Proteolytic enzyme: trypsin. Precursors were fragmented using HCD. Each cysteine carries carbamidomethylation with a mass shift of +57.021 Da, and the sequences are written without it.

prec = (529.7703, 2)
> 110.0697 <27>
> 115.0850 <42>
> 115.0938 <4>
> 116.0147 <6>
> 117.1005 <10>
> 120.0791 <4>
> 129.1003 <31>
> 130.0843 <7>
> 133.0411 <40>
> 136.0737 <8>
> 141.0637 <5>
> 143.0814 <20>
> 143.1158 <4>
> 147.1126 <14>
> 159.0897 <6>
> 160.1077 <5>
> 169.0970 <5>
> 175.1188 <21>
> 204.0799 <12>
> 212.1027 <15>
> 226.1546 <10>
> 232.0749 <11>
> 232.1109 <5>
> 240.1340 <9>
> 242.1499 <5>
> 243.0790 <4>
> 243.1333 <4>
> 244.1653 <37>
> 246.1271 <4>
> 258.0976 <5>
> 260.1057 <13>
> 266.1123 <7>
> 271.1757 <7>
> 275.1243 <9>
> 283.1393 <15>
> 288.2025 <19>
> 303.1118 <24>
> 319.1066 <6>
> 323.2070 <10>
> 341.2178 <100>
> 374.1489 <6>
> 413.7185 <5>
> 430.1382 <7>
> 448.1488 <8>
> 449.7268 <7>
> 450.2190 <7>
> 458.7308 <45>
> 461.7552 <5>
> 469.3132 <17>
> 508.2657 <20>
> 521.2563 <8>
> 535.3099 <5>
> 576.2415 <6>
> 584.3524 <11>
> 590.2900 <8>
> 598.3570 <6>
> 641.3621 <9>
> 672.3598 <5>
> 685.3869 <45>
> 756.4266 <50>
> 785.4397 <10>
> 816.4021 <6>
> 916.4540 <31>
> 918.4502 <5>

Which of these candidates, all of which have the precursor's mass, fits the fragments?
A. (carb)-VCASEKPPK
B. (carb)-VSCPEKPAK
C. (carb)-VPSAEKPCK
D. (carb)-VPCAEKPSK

It is A, (carb)-VCASEKPPK. Match counts for b and y ions: 12 for A, 4 for B, 5 for C and 5 for D.

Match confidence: 99%
Peak identities:
115.0850  a1
129.1003  y1-H2O
130.0843  y1-NH3
133.0411  Imm-C(cam)
143.0814  b1
147.1126  y1
204.0799  int(CA-CO)
226.1546  y2-H2O
232.0749  int(CA)
244.1653  y2
303.1118  b2
319.1066  int(CAS)
323.2070  y3-H2O
341.2178  y3
374.1489  b3
448.1488  int(CASE)
449.7268  y8-H2O++
450.2190  y8-NH3++
458.7308  y8++
469.3132  y4
521.2563  parent-NH3++
598.3570  y5
685.3869  y6
756.4266  y7
916.4540  y8